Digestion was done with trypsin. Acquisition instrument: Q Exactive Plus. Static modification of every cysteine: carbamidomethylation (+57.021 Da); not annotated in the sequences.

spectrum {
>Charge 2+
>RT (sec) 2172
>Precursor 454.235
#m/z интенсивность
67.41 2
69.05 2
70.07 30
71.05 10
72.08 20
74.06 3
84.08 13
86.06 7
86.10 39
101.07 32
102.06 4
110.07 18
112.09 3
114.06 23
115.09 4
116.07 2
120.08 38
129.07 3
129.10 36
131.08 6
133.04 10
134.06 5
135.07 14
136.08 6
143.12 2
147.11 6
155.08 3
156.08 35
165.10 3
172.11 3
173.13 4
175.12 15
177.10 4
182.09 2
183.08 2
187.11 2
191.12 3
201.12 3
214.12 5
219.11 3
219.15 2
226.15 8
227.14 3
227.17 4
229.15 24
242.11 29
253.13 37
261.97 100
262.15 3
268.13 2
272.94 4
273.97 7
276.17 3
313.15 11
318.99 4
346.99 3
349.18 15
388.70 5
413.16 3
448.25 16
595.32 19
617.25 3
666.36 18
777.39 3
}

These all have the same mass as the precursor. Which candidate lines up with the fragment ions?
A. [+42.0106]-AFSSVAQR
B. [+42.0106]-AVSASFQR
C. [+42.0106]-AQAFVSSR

C ([+42.0106]-AQAFVSSR). b and y ions matched in the spectrum: 2 for A, 2 for B and 9 for C.

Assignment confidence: 99%
Labelled peaks: 120.08 immonium F; 101.07 immonium Q; 242.11 b2; 114.06 b1; 72.08 immonium V; 595.32 y5; 666.36 y6; 448.25 y4; 175.12 y1; 349.18 y3; 313.15 b3; 86.06 a1; 388.70 y7-H2O(2+); 214.12 a2; 777.39 y7-NH3; 112.09 immonium R-NH3; 262.15 y2